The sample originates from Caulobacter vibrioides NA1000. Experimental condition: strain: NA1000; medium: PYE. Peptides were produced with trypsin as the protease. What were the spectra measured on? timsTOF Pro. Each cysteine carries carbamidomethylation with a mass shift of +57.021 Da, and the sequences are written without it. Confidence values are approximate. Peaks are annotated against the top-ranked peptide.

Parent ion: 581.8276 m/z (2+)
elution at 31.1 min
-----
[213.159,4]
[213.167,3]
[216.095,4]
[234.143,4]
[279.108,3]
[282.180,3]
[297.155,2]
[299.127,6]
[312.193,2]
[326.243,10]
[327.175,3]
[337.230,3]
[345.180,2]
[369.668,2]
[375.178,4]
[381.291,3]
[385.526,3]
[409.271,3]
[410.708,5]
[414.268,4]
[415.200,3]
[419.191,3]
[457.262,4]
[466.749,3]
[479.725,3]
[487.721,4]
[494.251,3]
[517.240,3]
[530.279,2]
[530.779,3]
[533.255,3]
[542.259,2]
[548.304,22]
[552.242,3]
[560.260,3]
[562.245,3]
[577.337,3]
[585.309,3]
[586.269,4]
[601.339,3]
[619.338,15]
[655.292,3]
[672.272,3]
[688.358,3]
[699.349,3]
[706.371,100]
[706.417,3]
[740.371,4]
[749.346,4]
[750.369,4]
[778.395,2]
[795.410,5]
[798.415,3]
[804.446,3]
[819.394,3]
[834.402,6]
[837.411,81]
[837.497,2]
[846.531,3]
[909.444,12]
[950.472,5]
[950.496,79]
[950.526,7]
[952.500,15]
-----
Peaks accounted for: 213.159 is b2; 234.143 is y2; 326.243 is b3; 345.180 is y8-NH3²⁺; 466.749 is y10-H2O²⁺; 548.304 is y6; 619.338 is y7; 688.358 is y8-H2O; 706.371 is y8; 798.415 is b9-H2O; 819.394 is y9-H2O; 837.411 is y9; 950.496 is y10
Shortlist:
  LVLMSAGGSISK | very high
Calculated mass: 1161.6427 Da; Cleavages seen: 6 of 11; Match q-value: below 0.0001